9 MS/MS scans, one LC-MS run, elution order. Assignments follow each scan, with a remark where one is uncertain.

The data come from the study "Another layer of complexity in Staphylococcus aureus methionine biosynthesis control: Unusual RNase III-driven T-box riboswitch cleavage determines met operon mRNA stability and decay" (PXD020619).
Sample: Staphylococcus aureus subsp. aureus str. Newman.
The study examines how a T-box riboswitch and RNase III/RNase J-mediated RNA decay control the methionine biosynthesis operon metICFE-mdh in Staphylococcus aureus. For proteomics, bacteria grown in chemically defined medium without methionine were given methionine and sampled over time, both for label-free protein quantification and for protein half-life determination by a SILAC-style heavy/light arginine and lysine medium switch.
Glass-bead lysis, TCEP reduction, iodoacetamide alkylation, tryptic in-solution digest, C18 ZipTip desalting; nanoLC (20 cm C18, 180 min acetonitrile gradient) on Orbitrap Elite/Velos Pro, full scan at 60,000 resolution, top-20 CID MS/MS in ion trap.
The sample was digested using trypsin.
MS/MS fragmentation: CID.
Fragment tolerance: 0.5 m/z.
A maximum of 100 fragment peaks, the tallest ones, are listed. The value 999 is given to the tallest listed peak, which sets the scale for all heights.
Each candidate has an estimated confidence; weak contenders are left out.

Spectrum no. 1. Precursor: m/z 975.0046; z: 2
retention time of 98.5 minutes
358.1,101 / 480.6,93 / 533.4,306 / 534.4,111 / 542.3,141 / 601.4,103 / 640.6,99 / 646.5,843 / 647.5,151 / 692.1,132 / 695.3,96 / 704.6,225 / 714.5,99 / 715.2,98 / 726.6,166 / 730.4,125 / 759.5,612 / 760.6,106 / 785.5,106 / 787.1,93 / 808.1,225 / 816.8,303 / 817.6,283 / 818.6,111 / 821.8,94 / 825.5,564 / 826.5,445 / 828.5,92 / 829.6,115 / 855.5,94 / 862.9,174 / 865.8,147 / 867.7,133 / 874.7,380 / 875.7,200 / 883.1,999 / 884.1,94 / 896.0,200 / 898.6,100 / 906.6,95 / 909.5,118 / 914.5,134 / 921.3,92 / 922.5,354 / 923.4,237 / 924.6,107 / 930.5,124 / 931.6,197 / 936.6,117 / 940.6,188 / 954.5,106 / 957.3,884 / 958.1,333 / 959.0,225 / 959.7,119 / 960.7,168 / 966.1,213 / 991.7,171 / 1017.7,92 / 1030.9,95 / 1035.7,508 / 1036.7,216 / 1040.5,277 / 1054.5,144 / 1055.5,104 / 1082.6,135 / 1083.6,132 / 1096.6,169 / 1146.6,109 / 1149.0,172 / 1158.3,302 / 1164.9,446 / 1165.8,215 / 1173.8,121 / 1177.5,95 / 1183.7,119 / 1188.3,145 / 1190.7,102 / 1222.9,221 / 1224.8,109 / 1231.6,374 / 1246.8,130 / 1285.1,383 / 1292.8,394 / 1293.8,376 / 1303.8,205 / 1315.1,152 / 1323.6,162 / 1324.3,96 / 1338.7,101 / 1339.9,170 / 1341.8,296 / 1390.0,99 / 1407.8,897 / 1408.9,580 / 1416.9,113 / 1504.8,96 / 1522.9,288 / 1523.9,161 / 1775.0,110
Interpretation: ALNQN[Deamidated]DKELYILGVSDR
Match confidence: leaning, 75%
Other possibilities: ALN[Deamidated]QNDKELYILGVSDR (doubtful, 20%)
Ion assignments, assuming the first: {"y5": 533.4, "y5 iso1": 534.4, "b5": 542.3, "y6": 646.5, "y6 iso1": 647.5, "y12²⁺": 704.6, "y7": 759.5, "y7 iso1": 760.6, "b7": 785.5, "y15²⁺": 883.1, "b8": 914.5, "y8": 922.5, "y8 iso1": 923.4, "precursor-H2O²⁺": 966.1, "y9-H2O": 1017.7, "y9": 1035.7, "y9 iso1": 1036.7, "b10": 1190.7, "y11": 1292.8, "y11 iso1": 1293.8, "b11": 1303.8, "y12": 1407.8, "y12 iso1": 1408.9, "b12": 1416.9, "y13-H2O": 1504.8, "y13": 1522.9, "y13 iso1": 1523.9, "b16": 1775.0}

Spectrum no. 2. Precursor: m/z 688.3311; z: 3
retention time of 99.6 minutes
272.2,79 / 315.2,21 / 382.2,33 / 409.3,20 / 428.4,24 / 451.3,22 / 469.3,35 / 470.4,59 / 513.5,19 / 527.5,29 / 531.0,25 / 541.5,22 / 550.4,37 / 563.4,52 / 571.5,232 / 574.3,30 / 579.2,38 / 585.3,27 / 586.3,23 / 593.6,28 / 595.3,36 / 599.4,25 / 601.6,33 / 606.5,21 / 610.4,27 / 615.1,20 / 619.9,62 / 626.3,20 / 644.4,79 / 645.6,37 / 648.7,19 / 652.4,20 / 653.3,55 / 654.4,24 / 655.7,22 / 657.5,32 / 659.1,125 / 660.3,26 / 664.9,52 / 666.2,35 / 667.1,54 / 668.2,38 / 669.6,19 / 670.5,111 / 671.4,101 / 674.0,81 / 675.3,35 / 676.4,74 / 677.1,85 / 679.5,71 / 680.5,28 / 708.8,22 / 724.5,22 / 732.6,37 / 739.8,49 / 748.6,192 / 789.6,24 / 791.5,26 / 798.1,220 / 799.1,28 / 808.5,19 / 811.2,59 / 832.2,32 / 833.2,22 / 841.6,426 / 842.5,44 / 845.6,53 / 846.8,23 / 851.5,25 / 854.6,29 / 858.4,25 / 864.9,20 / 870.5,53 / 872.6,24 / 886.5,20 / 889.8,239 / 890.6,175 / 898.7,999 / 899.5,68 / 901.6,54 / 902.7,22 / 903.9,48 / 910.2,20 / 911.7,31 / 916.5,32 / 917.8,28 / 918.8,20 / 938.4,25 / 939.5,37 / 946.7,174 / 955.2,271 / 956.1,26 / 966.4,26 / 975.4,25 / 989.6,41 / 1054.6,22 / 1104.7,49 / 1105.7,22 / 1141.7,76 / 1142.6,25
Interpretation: [Delta:H(2)C(2)]-AGINSVQELADKSEADMMK
Match confidence: leaning, 80%
Ion assignments: {"b4": 382.2, "y3": 409.3, "b5": 469.3, "y5": 595.3, "b13²⁺": 670.5, "y13²⁺": 748.6, "y14²⁺": 798.1, "y15²⁺": 841.6, "y16-H2O²⁺ or y16-NH3²⁺": 889.8, "y16²⁺": 898.7, "y8": 939.5, "y17²⁺": 955.2}

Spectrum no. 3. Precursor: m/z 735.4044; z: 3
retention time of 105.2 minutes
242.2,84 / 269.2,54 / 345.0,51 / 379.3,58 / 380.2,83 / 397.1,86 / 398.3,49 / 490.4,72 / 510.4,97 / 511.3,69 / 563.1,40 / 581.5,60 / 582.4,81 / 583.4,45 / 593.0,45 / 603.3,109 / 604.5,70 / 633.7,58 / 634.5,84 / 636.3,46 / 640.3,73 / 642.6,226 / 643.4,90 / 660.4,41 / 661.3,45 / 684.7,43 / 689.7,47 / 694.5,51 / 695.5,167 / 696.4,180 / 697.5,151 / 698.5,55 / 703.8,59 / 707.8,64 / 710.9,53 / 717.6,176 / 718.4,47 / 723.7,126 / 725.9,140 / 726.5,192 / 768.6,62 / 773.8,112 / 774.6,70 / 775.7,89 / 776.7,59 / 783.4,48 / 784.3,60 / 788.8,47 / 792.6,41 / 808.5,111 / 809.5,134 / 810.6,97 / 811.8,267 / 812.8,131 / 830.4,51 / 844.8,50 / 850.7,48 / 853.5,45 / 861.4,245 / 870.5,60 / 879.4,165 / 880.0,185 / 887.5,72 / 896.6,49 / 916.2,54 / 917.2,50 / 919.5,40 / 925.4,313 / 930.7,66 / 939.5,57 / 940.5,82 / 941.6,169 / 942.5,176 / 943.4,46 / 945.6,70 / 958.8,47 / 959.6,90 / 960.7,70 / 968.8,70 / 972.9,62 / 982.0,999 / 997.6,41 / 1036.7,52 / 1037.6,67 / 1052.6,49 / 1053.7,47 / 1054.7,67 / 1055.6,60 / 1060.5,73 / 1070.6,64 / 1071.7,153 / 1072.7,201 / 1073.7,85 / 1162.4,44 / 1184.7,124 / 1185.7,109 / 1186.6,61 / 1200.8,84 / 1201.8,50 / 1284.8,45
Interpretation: LQLQVAMGDVLPYK[Label:13C(6)15N(2)]QEDIK[Label:13C(6)15N(2)]
Match confidence: confident, 99%
Ion assignments: {"b2": 242.2, "b5": 582.4, "y5": 640.3, "y12²⁺": 710.9, "b7": 784.3, "y14²⁺": 811.8, "y15²⁺": 861.4, "y16²⁺": 925.4, "y7": 939.5, "y17²⁺": 982.0}

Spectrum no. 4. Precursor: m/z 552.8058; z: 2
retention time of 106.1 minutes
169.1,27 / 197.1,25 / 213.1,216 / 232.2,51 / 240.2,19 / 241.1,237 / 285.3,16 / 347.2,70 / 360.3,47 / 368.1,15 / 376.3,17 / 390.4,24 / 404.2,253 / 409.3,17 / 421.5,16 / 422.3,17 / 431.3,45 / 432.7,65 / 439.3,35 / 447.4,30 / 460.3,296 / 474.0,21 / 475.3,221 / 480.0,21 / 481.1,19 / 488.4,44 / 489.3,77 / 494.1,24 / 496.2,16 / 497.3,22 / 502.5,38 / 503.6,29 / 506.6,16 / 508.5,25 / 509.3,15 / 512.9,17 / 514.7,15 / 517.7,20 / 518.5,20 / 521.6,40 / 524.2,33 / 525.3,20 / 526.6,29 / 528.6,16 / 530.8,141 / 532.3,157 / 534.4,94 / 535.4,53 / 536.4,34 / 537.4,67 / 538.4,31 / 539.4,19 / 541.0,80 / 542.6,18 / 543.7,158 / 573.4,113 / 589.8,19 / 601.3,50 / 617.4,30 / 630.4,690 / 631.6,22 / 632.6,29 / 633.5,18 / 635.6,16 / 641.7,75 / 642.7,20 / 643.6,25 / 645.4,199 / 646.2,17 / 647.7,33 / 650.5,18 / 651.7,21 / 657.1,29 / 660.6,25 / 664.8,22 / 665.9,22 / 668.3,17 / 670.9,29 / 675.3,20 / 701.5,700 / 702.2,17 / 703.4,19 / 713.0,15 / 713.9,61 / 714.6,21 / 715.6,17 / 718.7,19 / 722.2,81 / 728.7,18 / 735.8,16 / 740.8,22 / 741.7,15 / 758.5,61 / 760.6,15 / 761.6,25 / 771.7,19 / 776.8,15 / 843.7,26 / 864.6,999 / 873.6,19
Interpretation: [Delta:H(2)C(2)]-TLYAGIIDGR
Match confidence: fairly confident, 90%
Ion assignments: {"a2": 213.1, "y2": 232.2, "b2": 241.1, "y3": 347.2, "b3": 404.2, "y4": 460.3, "b4": 475.3, "b5": 532.3, "precursor-H2O²⁺": 543.7, "y5": 573.4, "a6": 617.4, "y6": 630.4, "y6 iso1": 631.6, "b6": 645.4, "b6 iso1": 646.2, "y7": 701.5, "b7": 758.5, "y8": 864.6}

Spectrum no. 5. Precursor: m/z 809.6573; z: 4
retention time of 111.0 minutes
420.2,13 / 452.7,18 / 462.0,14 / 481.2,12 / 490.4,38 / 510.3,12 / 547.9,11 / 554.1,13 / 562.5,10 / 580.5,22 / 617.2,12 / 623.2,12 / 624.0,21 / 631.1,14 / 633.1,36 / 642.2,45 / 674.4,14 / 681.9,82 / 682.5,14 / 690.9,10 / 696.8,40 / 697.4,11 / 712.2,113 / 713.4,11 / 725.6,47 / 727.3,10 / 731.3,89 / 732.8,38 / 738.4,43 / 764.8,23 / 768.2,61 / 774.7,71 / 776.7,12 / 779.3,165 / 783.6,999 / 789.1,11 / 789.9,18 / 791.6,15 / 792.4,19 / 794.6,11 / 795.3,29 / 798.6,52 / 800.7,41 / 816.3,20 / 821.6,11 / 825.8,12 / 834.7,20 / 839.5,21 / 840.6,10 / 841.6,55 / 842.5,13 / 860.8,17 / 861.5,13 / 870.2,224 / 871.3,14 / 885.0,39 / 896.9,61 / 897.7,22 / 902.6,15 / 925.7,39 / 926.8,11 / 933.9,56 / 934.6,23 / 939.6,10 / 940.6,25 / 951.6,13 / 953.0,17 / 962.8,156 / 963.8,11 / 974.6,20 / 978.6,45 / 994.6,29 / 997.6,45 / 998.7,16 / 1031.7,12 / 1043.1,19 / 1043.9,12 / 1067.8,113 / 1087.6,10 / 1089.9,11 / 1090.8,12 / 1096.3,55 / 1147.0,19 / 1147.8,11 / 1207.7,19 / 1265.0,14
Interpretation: unknown

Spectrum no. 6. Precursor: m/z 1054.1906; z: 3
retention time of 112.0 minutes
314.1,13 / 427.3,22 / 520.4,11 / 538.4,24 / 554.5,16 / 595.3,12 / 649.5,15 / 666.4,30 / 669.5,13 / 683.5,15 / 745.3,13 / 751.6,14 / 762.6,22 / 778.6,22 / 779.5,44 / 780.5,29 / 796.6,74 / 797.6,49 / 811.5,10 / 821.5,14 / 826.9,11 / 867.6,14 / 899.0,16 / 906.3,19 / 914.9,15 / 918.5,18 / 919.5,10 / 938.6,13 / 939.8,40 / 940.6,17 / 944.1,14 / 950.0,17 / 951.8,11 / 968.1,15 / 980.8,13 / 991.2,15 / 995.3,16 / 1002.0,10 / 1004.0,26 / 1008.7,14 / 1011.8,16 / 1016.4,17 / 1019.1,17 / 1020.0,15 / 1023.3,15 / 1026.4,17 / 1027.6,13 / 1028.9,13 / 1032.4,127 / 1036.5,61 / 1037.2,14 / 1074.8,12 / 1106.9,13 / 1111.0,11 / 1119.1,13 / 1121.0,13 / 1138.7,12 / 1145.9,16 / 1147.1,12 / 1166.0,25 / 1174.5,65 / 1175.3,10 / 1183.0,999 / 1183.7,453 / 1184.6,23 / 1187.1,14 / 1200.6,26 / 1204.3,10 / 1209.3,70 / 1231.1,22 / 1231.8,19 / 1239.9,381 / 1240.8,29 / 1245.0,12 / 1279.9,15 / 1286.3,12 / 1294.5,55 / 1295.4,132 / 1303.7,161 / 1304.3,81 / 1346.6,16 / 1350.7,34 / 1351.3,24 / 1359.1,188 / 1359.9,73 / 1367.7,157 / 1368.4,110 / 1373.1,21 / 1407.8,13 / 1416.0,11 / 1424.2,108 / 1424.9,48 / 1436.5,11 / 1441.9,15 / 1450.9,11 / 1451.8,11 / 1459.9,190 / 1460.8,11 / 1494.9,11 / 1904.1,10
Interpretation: NQALQQLPNFQTALNAANNEANKFGSN[Deamidated]NK
Match confidence: doubtful, 35%
Other possibilities: NQALQQLPNFQTALNAANNEAN[Deamidated]KFGSNNK (doubtful, 20%); NQALQQLPNFQTALNAANNEANKFGSNN[Deamidated]K (doubtful, 15%); NQALQQLPNFQTALN[Deamidated]AANNEANKFGSNNK (doubtful, 10%)
Ion assignments, assuming the first: {"b4": 427.3, "b5-NH3": 538.4, "b6-NH3": 666.4, "b7-NH3": 779.5, "b7": 796.6, "y18²⁺": 939.8, "y19²⁺": 1004.0, "y22²⁺": 1183.0, "y23²⁺": 1239.9, "y24-NH3²⁺": 1295.4, "y24²⁺": 1303.7, "y25-H2O²⁺ or y25-NH3²⁺": 1359.1, "y25²⁺": 1367.7, "y26²⁺": 1424.2, "y27²⁺": 1459.9}

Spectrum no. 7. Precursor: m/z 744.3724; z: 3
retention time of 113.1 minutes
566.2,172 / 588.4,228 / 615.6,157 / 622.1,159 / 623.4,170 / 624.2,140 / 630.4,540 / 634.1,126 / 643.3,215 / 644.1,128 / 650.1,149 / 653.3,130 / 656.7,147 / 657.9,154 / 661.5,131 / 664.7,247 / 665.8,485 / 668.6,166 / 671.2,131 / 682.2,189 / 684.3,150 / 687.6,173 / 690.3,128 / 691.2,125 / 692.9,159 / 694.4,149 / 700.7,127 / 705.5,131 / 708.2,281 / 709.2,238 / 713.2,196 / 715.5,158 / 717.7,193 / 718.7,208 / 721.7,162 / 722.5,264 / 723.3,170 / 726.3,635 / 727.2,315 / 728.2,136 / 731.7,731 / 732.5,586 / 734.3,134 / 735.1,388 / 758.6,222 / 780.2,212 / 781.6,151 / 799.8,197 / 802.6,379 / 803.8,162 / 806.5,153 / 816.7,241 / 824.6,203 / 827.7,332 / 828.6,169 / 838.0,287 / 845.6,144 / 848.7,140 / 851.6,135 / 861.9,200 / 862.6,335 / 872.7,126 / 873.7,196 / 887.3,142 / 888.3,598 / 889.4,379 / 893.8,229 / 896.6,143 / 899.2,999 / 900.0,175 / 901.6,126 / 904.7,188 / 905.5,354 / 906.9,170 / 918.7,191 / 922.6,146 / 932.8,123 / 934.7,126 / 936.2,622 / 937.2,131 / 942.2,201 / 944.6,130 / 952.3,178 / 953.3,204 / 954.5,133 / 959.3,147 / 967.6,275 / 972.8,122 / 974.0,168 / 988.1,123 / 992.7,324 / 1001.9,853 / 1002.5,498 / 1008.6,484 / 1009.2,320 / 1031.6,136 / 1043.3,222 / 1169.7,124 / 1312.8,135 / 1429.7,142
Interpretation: [Delta:H(2)C(2)]-SGETEDTTIADIAVATNAGQIK
Match confidence: doubtful, 35%
Ion assignments: {"y6 or b12²⁺": 630.4, "b13²⁺": 665.8, "b14²⁺": 715.5, "y7": 731.7, "y8": 802.6, "y8 iso1": 803.8, "y17²⁺": 851.6, "y9": 901.6, "b19²⁺": 922.6, "y10": 972.8, "b10": 1031.6, "b21²⁺": 1043.3, "b14": 1429.7}

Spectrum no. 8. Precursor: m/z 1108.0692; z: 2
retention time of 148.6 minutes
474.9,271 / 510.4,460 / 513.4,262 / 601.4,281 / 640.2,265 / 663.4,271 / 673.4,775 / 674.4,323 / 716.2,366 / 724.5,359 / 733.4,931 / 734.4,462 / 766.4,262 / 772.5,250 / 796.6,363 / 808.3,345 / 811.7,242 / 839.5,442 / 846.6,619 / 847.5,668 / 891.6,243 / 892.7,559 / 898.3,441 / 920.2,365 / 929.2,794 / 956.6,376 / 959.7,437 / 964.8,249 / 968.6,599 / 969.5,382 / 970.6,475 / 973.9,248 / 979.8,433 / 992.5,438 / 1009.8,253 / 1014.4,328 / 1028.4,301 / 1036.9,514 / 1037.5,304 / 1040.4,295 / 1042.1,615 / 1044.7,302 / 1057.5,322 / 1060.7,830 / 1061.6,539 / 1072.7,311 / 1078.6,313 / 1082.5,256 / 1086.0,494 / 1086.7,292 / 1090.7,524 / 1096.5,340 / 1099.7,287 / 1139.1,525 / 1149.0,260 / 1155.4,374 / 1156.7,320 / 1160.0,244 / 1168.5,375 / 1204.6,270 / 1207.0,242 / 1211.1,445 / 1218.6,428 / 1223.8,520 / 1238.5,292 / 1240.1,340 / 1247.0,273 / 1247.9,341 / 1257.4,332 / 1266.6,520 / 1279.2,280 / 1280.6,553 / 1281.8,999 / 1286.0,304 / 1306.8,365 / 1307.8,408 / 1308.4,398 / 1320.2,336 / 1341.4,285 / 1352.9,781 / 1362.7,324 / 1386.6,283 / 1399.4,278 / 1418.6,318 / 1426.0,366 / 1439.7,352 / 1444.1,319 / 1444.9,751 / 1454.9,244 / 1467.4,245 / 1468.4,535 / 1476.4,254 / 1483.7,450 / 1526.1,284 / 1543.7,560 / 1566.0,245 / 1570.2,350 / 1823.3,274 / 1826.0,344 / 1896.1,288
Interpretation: [Delta:H(2)C(2)]-ALALDYVYGYTIINDITDR
Match confidence: fairly confident, 85%
Ion assignments: {"b5": 510.4, "y5-H2O": 601.4, "b6": 673.4, "b6 iso1": 674.4, "y6": 733.4, "y6 iso1": 734.4, "b7": 772.5, "y7": 846.6, "y8": 959.7, "b9": 992.5, "y9": 1060.7, "y9 iso1": 1061.6, "y10": 1223.8, "b11-H2O": 1238.5, "y11": 1280.6, "a13": 1454.9}

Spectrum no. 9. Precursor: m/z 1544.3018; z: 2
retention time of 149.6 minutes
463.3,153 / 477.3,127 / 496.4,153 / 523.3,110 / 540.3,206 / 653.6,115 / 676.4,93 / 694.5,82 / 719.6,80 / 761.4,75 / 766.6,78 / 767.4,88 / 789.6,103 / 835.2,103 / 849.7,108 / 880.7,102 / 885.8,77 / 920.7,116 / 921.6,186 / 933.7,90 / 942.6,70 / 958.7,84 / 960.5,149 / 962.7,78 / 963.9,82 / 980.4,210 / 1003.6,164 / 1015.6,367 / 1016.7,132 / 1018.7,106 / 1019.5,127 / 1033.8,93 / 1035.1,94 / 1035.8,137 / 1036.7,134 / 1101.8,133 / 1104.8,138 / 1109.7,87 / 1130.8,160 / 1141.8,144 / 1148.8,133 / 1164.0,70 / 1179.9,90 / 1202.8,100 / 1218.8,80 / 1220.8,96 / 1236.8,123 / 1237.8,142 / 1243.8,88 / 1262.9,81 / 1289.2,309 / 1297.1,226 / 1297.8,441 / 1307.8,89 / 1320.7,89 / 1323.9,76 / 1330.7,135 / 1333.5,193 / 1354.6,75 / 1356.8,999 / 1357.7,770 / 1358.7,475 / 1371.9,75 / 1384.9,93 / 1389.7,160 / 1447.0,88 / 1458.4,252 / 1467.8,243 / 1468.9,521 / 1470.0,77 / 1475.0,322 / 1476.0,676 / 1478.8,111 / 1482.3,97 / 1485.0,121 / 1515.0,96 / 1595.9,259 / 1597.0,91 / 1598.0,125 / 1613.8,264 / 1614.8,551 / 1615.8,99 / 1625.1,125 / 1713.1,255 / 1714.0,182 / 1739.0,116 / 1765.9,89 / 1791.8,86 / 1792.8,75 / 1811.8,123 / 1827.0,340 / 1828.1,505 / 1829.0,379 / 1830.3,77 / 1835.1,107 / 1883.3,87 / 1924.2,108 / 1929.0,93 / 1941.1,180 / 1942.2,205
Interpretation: [Delta:H(2)C(2)]-LGDLAPTLLDLLNVEQPEDMTGESLIKH
Match confidence: doubtful, 30%
Ion assignments: {"b5": 496.4, "b7-H2O": 676.4, "b7": 694.5, "y7-NH3": 766.6, "b8-H2O": 789.6, "b9": 920.7, "y9": 1015.6, "y9 iso1": 1016.7, "b11-H2O or y10": 1130.8, "b11": 1148.8, "b12-H2O": 1243.8, "y12": 1356.8, "y12 iso1": 1357.7, "b14": 1475.0, "y14": 1613.8, "y16": 1827.0, "b18-NH3": 1941.1, "b18-NH3 iso1": 1942.2}